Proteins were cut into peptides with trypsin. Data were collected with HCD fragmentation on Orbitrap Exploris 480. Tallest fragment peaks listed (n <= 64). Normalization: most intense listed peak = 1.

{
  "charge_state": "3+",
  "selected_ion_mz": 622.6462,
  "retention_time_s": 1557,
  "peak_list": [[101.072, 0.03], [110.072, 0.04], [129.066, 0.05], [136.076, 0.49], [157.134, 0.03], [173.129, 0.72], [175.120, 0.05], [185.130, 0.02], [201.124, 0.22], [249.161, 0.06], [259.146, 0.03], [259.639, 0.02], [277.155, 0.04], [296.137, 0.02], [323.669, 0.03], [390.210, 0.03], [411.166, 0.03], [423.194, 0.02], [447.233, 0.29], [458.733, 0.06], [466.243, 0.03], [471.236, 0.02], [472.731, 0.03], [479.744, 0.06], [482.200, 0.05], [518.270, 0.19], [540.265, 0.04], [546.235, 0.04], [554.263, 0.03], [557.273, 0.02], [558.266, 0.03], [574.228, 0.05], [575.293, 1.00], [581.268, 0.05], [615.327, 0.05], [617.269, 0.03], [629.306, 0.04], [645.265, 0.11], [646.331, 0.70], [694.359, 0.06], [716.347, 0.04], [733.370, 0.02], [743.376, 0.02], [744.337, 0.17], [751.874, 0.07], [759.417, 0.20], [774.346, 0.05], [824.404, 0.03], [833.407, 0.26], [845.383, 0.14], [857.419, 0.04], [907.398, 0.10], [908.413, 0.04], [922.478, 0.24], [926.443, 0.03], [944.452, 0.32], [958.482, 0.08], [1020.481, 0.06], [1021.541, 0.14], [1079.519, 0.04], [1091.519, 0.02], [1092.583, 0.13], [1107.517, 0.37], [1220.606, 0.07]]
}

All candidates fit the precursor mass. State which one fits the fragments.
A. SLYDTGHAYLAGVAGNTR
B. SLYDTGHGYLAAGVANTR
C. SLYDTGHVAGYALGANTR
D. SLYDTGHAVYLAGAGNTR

SLYDTGHAVYLAGAGNTR, listed as D. Matching b and y ions: 15 for A, 12 for B, 14 for C and 25 for D.

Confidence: 0.99
Fragment ions:
101.072  int(AG-CO)
110.072  immonium H
129.066  int(AG)
136.076  immonium Y
157.134  int(LA-CO)
173.129  a2
175.120  y1
185.130  int(LA)
201.124  b2
249.161  int(LY-CO)
259.639  y5^2+
277.155  int(LY)
296.137  int(TGH)
323.669  y7^2+
390.210  y3
411.166  int(DTGH)
423.194  b8^2+
447.233  y4
471.236  int(HAVY)
472.731  b9^2+
518.270  y5
554.263  b10^2+
558.266  y6-NH3
575.293  y6
615.327  y12^2+
629.306  y7-NH3
646.331  y7
694.359  y14^2+
751.874  y15^2+
759.417  y8
774.346  b7
824.404  y16-H2O^2+
833.407  y16^2+
845.383  b8
922.478  y9
926.443  b9-H2O
944.452  b9
1021.541  y10
1079.519  a10
1092.583  y11
1107.517  b10
1220.606  b11